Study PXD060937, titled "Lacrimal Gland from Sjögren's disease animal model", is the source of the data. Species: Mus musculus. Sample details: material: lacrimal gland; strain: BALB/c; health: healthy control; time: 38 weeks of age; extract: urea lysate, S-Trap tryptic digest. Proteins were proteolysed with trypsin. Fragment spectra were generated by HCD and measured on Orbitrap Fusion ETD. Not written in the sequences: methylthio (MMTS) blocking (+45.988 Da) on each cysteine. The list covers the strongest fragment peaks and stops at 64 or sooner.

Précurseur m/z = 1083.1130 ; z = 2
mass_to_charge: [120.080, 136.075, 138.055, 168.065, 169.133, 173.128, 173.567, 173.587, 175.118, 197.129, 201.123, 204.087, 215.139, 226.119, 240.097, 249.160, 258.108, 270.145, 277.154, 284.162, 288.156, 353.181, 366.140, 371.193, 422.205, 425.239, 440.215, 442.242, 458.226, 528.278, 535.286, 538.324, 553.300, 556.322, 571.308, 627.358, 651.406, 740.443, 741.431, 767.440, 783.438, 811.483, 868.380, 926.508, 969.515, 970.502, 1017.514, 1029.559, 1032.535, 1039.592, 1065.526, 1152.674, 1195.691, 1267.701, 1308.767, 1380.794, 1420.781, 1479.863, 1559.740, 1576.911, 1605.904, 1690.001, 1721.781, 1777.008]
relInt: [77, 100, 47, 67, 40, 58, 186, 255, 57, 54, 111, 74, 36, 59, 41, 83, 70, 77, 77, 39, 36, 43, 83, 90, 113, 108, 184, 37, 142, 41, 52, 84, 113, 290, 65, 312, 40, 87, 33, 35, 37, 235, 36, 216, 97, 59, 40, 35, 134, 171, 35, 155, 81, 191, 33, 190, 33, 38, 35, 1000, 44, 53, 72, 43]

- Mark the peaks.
  PV-CO internal 169.133 | a2 173.128 | y1 175.118 | PV internal 197.129 | b2 201.123 | b3-H2O 270.145 | b3 288.156 | b4-H2O 371.193 | PVLD internal 425.239 | y4-NH3 442.242 | b5-H2O 458.226 | PVLDL internal 538.324 | y5 556.322 | b6-H2O 571.308 | y6 627.358 | PVLDLI internal 651.406 | y7 740.443 | b8-H2O 767.440 | y8 811.483 | y9 926.508 | y10 1039.592 | y11 1152.674 | y12 1267.701 | y13 1380.794 | y14 1479.863 | y15 1576.911 | y16 1690.001 | y17 1777.008

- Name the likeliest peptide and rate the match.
  SISTSLPVLDLIDAIAPNAVR - 0.99

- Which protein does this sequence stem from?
  Plastin-1 (Pls1, Q3V0K9), residues 547 to 567.

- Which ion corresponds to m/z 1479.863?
  That peak, m/z 1479.863, is y14: the last 14 residues (VLDLIDAIAPNAVR), charge 1+.

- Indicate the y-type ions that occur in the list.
  y1, y5, y6, y7, y8, y9, y10, y11, y12, y13, y14, y15, y16 and y17.

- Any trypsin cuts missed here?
  No, none.